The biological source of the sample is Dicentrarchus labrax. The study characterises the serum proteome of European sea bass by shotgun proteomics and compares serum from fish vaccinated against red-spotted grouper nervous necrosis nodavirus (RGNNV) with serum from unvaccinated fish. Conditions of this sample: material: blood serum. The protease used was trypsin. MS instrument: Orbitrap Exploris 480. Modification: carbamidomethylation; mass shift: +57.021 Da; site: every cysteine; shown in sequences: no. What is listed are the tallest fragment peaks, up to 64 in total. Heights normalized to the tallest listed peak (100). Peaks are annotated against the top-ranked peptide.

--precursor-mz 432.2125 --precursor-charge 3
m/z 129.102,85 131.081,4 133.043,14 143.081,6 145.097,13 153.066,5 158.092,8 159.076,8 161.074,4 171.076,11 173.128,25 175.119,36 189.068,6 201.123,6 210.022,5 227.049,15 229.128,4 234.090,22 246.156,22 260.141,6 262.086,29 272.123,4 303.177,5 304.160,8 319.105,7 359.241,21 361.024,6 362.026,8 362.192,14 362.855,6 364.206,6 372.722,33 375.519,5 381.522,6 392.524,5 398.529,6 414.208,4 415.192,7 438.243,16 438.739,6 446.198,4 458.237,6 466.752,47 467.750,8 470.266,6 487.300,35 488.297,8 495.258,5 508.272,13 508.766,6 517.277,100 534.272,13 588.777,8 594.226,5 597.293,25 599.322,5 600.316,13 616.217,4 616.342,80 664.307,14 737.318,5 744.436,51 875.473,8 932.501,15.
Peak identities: int TG-28 (131.08), imm(C(cam)) (133.04), y1-17 (158.09), int TG (159.08), int GM-28 (161.07), y1 (175.12), int GM (189.07), y2-17 (229.13), a2 (234.09), y2 (246.16), int MK (260.14), b2 (262.09), int CTG (319.11), y3 (359.24), y6-17^2+ (364.21), y6^2+ (372.72), y10^3+ (398.53), y7^2+ (438.24), y8-17^2+ (458.24), y8^2+ (466.75), y4 (487.30), y9-18^2+ (508.27), y9-17^2+ (508.77), y9^2+ (517.28), y10-17^2+ (588.78), y10^2+ (597.29), y5 (616.34), y6 (744.44), y7 (875.47), y8 (932.50)
Potential peptides:
- TCTGMKEQLAR (prob. 0.99)
Modifications: only the fixed ones
Molecular formula: C51H91N17O18S2
Monoisotopic mass: 1293.6169 Da
Intensity explained: 65%
Cleavages seen: 10 of 10
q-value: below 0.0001
From protein: B30.2/SPRY domain-containing protein (si:ch211-14a17.10, A0A8P4GA14)
Location: 71-81
Protein's organism: Dicentrarchus labrax
Measured neutral mass: 1293.616 Da
Order taken from the database: none